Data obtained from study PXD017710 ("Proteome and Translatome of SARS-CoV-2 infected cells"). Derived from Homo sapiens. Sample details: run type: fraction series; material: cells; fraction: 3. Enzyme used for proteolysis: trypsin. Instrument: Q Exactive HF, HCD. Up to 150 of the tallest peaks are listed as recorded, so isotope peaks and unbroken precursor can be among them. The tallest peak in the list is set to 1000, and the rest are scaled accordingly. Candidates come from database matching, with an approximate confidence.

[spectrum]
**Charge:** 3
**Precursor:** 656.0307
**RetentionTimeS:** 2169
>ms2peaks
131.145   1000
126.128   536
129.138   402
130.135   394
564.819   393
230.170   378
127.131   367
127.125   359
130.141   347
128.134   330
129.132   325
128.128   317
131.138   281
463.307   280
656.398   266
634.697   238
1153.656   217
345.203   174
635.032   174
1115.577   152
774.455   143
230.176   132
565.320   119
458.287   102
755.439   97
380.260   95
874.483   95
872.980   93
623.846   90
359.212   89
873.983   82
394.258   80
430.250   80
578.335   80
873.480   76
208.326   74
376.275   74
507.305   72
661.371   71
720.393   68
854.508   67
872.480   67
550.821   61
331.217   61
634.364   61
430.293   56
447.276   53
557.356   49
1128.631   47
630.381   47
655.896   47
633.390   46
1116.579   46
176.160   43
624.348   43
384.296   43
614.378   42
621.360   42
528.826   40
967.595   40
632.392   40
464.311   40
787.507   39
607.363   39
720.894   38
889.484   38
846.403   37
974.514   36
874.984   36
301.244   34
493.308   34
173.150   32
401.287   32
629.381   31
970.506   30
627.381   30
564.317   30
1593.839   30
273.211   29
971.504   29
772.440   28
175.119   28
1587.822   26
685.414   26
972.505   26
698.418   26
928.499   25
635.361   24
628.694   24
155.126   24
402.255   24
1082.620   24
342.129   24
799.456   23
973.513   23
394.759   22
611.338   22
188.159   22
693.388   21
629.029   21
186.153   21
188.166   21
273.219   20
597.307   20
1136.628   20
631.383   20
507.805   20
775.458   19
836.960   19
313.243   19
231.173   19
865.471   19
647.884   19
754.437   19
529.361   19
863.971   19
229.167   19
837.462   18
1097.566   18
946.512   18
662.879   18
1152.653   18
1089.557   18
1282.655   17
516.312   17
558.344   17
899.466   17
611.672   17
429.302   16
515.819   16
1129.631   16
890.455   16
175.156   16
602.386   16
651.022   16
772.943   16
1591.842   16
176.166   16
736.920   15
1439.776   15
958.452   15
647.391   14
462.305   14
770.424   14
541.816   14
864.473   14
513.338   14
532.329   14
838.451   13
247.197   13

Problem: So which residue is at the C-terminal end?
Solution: That is lysine (K).

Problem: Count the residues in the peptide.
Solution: 11 residues in total.

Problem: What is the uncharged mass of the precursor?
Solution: Result 1965.070 Da; calc: (m/z − 1.00728) × 3.

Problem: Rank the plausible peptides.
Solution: (+229.16)-EAK(+229.16)PEDLM(+15.99)DSK(+229.16) [95%]

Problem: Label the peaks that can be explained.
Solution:
- y1 +K(+229.16), 376.275
- y2 +S, 463.307
- y3 +D, 578.335
- y5 +LM(+15.99), 838.451
- b1 +(+229.16)-E, 359.212
- b2 +A, 430.250
- b3 +K(+229.16), 787.507
- b3++, 394.258
- b5++ +PE, 507.305
- b6 +D, 1128.631
- b6++, 564.819
- b7++ +L, 621.360
- y4-CH4SO, 661.371
- y5-CH4SO, 774.455
- y6-CH4SO, 889.484
- y8-CH4SO, 1115.577
- b9-CH4SO, 1439.776
- a1, 331.217
- a2, 402.255
- prec-CH4SO+++, 634.697
- internal PED, 342.129
- intact tag, 230.170
- reporter, 126.128
- reporter, 127.125
- reporter, 127.131
- reporter, 128.128
- reporter, 128.134
- reporter, 129.132
- reporter, 129.138
- reporter, 130.135
- reporter, 130.141
- reporter, 131.138
- reporter, 131.145
- intact tag iso1, 231.173
- b3++ iso1, 394.759
- y2 iso1, 464.311
- b5++ iso1, 507.805
- b6++ iso1, 565.320
- prec-CH4SO+++ iso1, 635.032
- prec-CH4SO+++ iso2, 635.361
- y5-CH4SO iso1, 775.458
- y8-CH4SO iso1, 1116.579
- b6 iso1, 1129.631